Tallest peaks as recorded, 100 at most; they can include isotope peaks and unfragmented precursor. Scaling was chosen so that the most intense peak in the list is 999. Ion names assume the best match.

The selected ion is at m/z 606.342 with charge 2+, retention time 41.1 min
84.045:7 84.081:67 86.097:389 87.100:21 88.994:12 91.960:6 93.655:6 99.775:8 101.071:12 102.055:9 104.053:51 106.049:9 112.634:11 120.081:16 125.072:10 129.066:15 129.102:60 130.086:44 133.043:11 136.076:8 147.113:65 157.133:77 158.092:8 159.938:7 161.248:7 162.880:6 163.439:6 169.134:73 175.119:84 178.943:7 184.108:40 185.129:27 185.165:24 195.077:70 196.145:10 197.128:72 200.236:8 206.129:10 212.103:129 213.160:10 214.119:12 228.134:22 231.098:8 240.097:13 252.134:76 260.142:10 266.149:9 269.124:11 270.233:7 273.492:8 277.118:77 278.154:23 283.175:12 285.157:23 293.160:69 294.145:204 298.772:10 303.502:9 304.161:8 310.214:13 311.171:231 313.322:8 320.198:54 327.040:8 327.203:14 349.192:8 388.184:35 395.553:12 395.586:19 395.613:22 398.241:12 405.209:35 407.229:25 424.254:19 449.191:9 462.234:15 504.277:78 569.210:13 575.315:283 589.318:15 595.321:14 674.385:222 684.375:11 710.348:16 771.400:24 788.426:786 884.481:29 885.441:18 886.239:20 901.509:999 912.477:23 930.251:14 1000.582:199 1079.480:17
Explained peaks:
m/z 175.119: y1
m/z 304.161: y2
m/z 405.209: y3
m/z 504.277: y4
m/z 575.315: y5
m/z 674.385: y6
m/z 788.426: y7
m/z 901.509: y8
m/z 1000.582: y9
m/z 212.103: b2
m/z 311.171: b3
m/z 424.254: b4
m/z 158.092: y1-NH3
m/z 388.184: y3-NH3
m/z 771.400: y7-NH3
m/z 884.481: y8-NH3
m/z 195.077: b2-NH3
m/z 293.160: b3-H2O
m/z 294.145: b3-NH3
m/z 407.229: b4-NH3
m/z 184.108: a2
m/z 283.175: a3
m/z 169.134: PV-CO internal
m/z 185.165: VI-CO internal
m/z 197.128: PV internal
m/z 213.160: VI internal
m/z 214.119: NV internal
m/z 228.134: IN internal
m/z 231.098: TE internal
m/z 285.157: NVA internal
m/z 310.214: PVI internal
m/z 327.203: VIN internal
m/z 398.241: INVA internal
m/z 84.045: immonium E-H2O
m/z 86.097: immonium L/I
m/z 102.055: immonium E
m/z 87.100: immonium L/I iso1
Top hit: NPVINVAVTER
Assignment confidence: confident, 99%
Molecular formula: C52H90N16O17 | Bond coverage: 9 of 10 | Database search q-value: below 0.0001 | Order not fixed by the main ion series: N1-P2

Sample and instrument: The biological material was derived from Schistosoma mansoni. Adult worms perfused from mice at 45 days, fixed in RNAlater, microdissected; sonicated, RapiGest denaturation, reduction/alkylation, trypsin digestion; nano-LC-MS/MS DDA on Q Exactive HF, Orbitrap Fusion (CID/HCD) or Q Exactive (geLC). The sample: material: esophageal fragment; time: adult, 45 days after mouse infection. The digesting enzyme was trypsin.